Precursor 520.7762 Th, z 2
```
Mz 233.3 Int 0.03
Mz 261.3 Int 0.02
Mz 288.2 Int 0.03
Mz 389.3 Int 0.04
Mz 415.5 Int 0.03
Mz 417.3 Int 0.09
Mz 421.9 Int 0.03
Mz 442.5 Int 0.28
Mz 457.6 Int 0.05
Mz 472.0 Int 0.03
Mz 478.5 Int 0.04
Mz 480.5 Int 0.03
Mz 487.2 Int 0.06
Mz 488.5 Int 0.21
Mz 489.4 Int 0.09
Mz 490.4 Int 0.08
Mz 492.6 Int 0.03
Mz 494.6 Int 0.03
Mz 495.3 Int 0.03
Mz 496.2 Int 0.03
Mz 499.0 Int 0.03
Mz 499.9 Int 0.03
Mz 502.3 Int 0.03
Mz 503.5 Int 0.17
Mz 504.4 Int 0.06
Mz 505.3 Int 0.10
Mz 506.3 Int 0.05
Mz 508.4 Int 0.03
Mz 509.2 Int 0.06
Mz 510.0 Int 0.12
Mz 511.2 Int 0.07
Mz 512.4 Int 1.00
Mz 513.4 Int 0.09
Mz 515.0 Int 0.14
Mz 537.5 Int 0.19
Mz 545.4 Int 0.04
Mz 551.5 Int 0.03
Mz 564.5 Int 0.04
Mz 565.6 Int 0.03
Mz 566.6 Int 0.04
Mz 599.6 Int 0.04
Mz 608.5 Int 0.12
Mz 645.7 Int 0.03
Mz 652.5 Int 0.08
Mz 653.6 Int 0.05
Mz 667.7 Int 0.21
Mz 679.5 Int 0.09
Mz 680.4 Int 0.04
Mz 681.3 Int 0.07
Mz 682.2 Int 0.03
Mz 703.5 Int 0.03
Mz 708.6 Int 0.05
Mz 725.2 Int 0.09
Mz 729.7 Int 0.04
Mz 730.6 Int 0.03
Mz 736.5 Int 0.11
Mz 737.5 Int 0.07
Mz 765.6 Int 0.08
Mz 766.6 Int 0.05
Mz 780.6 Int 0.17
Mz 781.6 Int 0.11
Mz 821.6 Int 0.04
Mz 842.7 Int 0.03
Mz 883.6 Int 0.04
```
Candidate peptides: {"M[+15.9949]LQTYLGAK": 0.95}
Mods: oxidation on M1
Calculated mass: 1039.5372 Da
Bond coverage: 3 of 8
Species: Selaginella moellendorffii
Explained peaks: 233.3 a2+ | 261.3 b2+ | 389.3 b3+ | 551.5 y5+ | 652.5 y6+ | 780.6 y7+ | 781.6 y7+ M+1

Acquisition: The sample material stems from Selaginella moellendorffii. Native extract in Tris/NaCl/NP40 buffer; SEC or triple-column ion exchange (PolyWax, PolyWax, PolyCAT) HPLC fractionation; SP3 or ultrafiltration buffer exchange, reduction/alkylation, trypsin digest, C18 desalting; 75 min data-dependent LC-MS/MS on Orbitrap Fusion/Lumos. Recorded for this sample: run type: fraction series; material: green tissue; extract: native protein extract, size exclusion chromatography; fraction: SEC fraction 20. Enzyme: trypsin. Tandem mass spectra were obtained on Orbitrap Fusion Lumos. Fragment tolerance: 0.5 m/z.